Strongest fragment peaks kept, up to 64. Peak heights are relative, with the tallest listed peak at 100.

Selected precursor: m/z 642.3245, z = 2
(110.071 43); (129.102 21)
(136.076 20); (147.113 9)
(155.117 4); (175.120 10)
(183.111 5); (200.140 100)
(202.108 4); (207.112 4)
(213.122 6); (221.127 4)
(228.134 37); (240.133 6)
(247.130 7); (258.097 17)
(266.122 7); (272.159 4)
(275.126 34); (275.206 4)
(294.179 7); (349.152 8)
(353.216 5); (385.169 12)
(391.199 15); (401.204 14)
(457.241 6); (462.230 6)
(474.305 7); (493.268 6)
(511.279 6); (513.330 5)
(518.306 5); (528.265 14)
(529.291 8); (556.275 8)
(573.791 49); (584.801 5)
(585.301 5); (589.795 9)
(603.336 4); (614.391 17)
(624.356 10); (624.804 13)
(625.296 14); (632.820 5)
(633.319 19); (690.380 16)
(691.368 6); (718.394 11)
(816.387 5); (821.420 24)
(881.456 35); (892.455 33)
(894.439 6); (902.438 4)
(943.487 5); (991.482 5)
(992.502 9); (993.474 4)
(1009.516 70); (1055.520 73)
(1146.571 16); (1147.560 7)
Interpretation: HHQYAEVIMR
Estimated probability: 0.99
Molecular formula: C56H86N18O15S
Precursor mass error: +8.1 ppm
Share of listed intensity explained: 34%
Protein: Coenzyme F420 hydrogenase subunit alpha (fruA, Q6LXG9)
Protein positions: 377-386
Taxon: Methanococcus maripaludis
Neutral mass: 1282.634 Da
Peak labels: y8 (1009.516) | y9++ (573.791) | Imm-H (110.071) | y7 (881.456) | b2 (275.126) | Imm-Y (136.076) | precursor-H2O++ (633.319) | y9 (1146.571) | b3-H2O (385.169) | y6 (718.394) | y1 (175.120) | a2 (247.130)

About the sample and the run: Species in the dataset: Nitratidesulfovibrio vulgaris str. Hildenborough and Methanococcus maripaludis S2. The protease used was trypsin. Recorded with HCD fragmentation (instrument: Orbitrap Exploris 480).